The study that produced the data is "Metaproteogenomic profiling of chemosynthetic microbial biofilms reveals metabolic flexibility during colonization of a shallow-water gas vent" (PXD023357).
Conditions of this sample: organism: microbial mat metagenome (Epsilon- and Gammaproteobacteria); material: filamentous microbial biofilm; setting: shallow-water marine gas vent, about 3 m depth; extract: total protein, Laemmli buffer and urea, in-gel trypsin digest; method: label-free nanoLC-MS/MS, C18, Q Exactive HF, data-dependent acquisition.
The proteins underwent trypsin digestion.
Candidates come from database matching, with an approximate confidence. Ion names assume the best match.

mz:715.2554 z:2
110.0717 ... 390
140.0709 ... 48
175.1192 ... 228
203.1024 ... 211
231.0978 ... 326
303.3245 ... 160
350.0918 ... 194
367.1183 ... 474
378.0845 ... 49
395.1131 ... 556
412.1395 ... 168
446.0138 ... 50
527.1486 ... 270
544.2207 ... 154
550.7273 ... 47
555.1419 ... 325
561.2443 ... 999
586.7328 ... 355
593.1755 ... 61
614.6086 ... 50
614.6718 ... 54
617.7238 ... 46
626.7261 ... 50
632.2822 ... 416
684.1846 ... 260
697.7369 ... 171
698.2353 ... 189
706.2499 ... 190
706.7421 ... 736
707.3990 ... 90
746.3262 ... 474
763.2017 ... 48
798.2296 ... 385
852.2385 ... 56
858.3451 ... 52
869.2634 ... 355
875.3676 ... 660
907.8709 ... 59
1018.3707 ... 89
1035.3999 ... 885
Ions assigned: 175.1192: y1, 561.2443: y4, 632.2822: y5, 746.3262: y6, 875.3676: y7, 1035.3999: y8, 586.7328: y9²⁺, 395.1131: b3, 555.1419: b4, 684.1846: b5, 798.2296: b6, 869.2634: b7, 544.2207: y4-NH3, 858.3451: y7-NH3, 1018.3707: y8-NH3, 626.7261: y10-NH3²⁺, 378.0845: b3-NH3, 852.2385: b7-NH3, 367.1183: a3, 527.1486: a4, 706.2499: precursor-H2O²⁺, 706.7421: precursor-NH3²⁺, 110.0717: immonium H
Peptide call: C[+57.0215]N[-17.0265]HC[+57.0215]ENAPC[+57.0215]ER - fairly confident, 90%
Monoisotopic mass: 1428.4969 Da | Explained intensity: 81% | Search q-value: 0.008